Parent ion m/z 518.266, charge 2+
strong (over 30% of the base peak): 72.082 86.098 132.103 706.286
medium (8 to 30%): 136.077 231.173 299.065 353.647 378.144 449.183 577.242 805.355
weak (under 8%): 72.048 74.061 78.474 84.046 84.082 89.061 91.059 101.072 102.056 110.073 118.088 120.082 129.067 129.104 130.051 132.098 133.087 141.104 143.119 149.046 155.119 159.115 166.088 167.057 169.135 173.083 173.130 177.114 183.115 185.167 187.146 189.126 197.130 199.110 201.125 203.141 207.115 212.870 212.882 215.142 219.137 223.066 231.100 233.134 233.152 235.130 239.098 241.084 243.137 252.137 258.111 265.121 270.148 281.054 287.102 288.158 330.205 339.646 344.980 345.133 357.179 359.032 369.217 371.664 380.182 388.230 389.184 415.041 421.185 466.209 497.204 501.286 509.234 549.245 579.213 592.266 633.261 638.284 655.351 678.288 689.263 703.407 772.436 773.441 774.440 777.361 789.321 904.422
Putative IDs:
#1 [Gln->pyro-Glu]-QEHAQEVVL | confident
Modified residues: cyclisation to pyroglutamate on the N-terminus | Calculated monoisotopic mass: 1034.5033 Da | Backbone bonds with an ion: 7 of 8 | Protein match: Pumilio homolog 3 (PUM3, Q15397) | Measured neutral mass: 1034.517 Da
Peak labels: 132.103 y1, 231.173 y2, 241.084 b2, 378.144 b3, 449.183 b4, 577.242 b5, 706.286 b6, 353.647 b6++, 805.355 b7, 904.422 b8, 689.263 b6-NH3, 345.133 b6-NH3++, 84.046 a1, 421.185 a4, 549.245 a5, 678.288 a6, 777.361 a7, 258.111 internal QE, 357.179 internal QEV, 466.209 internal EHAQ, 72.082 immonium V, 86.098 immonium L/I, 101.072 immonium Q, 102.056 immonium E, 110.073 immonium H

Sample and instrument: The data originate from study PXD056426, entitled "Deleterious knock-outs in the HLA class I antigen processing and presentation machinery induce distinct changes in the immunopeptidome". The sample under study is from Homo sapiens. The peptides were not produced by a protease digestion step. The measurements used Q Exactive HF as the mass spectrometer and HCD for fragmentation.